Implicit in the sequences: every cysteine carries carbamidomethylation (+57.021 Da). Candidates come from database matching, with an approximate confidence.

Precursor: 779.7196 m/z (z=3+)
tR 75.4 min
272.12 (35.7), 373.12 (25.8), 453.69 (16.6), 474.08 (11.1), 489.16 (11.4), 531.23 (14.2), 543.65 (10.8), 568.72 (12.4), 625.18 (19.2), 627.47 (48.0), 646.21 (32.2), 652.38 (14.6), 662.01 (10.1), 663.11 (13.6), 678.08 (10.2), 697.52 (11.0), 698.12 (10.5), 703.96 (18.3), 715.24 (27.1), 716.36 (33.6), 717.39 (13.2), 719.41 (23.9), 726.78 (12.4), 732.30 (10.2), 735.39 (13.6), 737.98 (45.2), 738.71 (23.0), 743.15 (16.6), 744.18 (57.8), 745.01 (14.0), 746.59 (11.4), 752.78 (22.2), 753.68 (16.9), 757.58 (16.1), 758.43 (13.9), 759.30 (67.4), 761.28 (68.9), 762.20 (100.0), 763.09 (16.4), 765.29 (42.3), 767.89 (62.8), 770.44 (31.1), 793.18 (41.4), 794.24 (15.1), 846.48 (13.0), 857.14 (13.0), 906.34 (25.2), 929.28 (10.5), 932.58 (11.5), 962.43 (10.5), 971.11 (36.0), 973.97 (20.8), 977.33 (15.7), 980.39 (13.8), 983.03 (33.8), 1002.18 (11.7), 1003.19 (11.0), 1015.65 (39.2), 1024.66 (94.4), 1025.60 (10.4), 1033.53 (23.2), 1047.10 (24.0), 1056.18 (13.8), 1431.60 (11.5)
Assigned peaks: {"y2": 272.12, "y3": 373.12, "y4": 474.08, "y5": 531.23, "b11^2": 543.65, "b6": 625.18, "y6": 646.21, "b15^2 or b8-H2O": 765.29, "b16^2": 846.48, "y16^2": 857.14, "b18^2": 932.58, "y18^2": 971.11, "b19-H2O^2": 973.97, "b10-H2O": 980.39, "b19^2": 983.03, "b20-H2O^2": 1024.66, "b20^2": 1033.53, "y20-H2O^2": 1047.10, "y20^2": 1056.18}
Peptide: IIGIDLGTTNSCVAIM[+31.9898]DGTTPR
Conf.: 35%
Observed mass: 2336.137 Da

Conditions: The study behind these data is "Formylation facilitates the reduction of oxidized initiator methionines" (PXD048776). Species of origin: Escherichia coli. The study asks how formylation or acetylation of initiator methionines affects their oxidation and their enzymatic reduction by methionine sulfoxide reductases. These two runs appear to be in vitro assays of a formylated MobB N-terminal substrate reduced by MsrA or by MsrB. The digestion used trypsin. Fragmentation: CID. MS2 resolution: low (0.5 m/z tolerance).